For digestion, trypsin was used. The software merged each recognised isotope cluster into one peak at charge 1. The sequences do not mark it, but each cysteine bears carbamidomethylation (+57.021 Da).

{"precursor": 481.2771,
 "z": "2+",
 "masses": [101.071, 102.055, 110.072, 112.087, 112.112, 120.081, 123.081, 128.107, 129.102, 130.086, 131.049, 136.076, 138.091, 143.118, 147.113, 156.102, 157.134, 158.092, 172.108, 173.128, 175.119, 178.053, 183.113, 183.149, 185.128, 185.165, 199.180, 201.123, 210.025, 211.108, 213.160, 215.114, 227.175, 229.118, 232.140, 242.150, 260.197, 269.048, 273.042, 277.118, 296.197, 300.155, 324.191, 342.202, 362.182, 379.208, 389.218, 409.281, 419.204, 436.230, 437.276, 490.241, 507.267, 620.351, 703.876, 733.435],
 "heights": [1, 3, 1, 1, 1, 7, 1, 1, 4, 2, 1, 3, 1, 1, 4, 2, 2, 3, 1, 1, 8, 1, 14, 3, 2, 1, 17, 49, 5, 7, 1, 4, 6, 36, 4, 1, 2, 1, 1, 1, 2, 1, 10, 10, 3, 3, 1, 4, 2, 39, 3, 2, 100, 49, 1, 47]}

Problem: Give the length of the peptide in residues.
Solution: 9 residues in total.

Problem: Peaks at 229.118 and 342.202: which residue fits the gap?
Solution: The spacing of 113.084 matches leucine or isoleucine (L/I), whose residue mass is 113.084.

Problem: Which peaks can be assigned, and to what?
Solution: y1 +R (175.119) | y2 +G (232.140) | y3 +F (379.208) | y4 +G (436.230) | y5 +A (507.267) | y6 +I (620.351) | y7 +L (733.435) | b2 +EV (229.118) | b3 +L (342.202) | y1-NH3 (158.092) | y2-NH3 (215.114) | y3-NH3 (362.182) | y4-NH3 (419.204) | y5-NH3 (490.241) | b2-H2O (211.108) | b3-H2O (324.191) | b4-H2O (437.276) | a1 (102.055) | a2 (201.123) | internal IA-CO (157.134) | internal IA (185.128) | internal VL-CO (185.165) | internal LI-CO (199.180) | internal VL (213.160) | internal LI (227.175) | internal IAG (242.150) | internal IAGF (389.218) | imm. R-NH3 (112.087) | imm. F (120.081)

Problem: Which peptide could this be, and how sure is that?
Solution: EVLIAGFGR 0.99

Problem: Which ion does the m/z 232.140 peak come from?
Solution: The annotation at m/z 232.140 is y2, which stands for the last 2 residues (GR), charge 1+.

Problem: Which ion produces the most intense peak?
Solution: Peak at m/z 507.267, assigned y5: the last 5 residues (AGFGR), charge 1+.